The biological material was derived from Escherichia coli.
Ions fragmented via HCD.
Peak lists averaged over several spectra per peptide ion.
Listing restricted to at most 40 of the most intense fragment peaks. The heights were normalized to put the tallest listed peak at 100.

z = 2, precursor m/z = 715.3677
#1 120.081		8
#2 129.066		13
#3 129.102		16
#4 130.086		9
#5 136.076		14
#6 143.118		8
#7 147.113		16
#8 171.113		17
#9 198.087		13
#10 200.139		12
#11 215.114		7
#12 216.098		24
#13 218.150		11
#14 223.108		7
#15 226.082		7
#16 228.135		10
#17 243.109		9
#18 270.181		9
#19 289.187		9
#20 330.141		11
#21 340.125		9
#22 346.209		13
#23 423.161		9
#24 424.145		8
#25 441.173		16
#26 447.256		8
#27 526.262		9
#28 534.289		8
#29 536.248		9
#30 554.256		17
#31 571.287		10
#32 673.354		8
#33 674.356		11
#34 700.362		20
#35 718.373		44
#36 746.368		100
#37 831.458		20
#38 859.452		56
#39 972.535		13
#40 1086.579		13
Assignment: GASQNIIPS[+27.9949]STGAAK, good or GASQNIIPSS[+27.9949]TGAAK, speculative
Mods: formylation on S9; Elemental formula: C59H100N18O23; Monoisotopic mass: 1428.7209 Da; Matched intensity: 66%; Backbone bonds with an ion: 12 of 14; Protein match: Glyceraldehyde-3-phosphate dehydrogenase A (gapA, P0A9B2); Taxon: Escherichia coli
Marked peaks (best match): 129.066 b2, 129.102 y1-18, 130.086 y1-17, 147.113 y1, 198.087 b3-18, 200.139 y2-18, 215.114 int. QN-28, 216.098 b3, 218.150 y2, 228.135 int. NI, 243.109 int. QN, 289.187 y3, 330.141 int. SQN, 346.209 y4, 441.173 b5-17, 447.256 y5, 534.289 y6, 554.256 b6-17, 571.287 b6, 746.368 y8, 859.452 y9, 972.535 y10, 1086.579 y11